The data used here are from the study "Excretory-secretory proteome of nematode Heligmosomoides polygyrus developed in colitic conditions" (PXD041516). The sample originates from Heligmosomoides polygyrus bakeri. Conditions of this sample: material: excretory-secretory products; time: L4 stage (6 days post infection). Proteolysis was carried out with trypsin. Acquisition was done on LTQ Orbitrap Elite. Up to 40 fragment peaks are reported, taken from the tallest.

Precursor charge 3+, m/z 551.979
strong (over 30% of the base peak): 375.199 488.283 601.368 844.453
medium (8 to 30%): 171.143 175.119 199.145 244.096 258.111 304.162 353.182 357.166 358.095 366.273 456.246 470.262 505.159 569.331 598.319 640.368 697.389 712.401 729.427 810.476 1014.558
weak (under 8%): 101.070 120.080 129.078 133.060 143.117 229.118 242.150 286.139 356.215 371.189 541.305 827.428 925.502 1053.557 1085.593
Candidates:
1. VVEQLAGIDQLLAER: 99%
Molecular formula: C72H124N20O24; Monoisotopic mass: 1652.9097 Da; Intensity explained: 76%; Residues the ladder does not order: E3-Q4
Labelled peaks: immonium Q = 101.070; y1 = 175.119; b2 = 199.145; internal-VE = 229.118; internal-QL = 242.150; internal-EQ = 258.111; internal-GID = 286.139; y2 = 304.162; y6-H2O++ = 356.215; y3 = 375.199; b4 = 456.246; internal-VEQL = 470.262; y4 = 488.283; b5 = 569.331; y5 = 601.368; b6 = 640.368; b7 = 697.389; y6-NH3 = 712.401; y6 = 729.427; b8 = 810.476; y7-NH3 = 827.428; y7 = 844.453; b9 = 925.502; y9 = 1014.558; b10 = 1053.557; y10 = 1085.593